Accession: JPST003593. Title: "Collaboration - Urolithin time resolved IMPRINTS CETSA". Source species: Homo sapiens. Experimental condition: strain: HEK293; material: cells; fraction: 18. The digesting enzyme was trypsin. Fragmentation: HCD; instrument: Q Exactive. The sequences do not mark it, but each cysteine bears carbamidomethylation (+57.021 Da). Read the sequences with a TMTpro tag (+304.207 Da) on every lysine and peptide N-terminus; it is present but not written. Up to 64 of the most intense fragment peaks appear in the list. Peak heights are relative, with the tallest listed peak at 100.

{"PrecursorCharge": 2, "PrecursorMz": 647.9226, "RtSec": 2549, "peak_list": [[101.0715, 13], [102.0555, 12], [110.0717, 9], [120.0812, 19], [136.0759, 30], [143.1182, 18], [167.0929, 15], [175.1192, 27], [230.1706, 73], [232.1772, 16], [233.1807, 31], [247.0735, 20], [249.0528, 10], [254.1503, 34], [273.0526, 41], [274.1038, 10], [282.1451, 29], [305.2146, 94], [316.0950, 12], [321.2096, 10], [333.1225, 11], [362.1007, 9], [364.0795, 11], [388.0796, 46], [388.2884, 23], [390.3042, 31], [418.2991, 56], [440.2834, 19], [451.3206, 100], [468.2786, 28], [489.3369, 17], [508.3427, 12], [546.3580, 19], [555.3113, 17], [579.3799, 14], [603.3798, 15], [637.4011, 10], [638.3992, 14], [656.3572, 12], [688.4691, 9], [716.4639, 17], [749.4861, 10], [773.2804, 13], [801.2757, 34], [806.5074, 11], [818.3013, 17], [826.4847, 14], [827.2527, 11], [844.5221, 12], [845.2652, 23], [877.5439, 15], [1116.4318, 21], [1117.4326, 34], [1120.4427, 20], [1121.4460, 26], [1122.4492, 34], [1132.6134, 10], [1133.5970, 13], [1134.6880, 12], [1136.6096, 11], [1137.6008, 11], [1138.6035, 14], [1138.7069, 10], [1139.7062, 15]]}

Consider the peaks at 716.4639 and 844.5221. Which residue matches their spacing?
With a residue mass of 128.0586, glutamine (Q) matches the gap of 128.0582.

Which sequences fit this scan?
{"LAGGLQK": "high"}

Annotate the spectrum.
451.32: y1
305.21: intact tag
418.30: b1
390.30: a1
546.36: b3
716.46: b5
489.34: b2
877.54: y6
603.38: b4
579.38: y2
101.07: Q immonium
844.52: b6
806.51: y5
749.49: y4
688.47: a5

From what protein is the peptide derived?
Catenin beta-1 (CTNNB1, P35222), residues 275 to 281.

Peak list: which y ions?
y1, y2, y4, y5 and y6.

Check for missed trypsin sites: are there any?
There are none.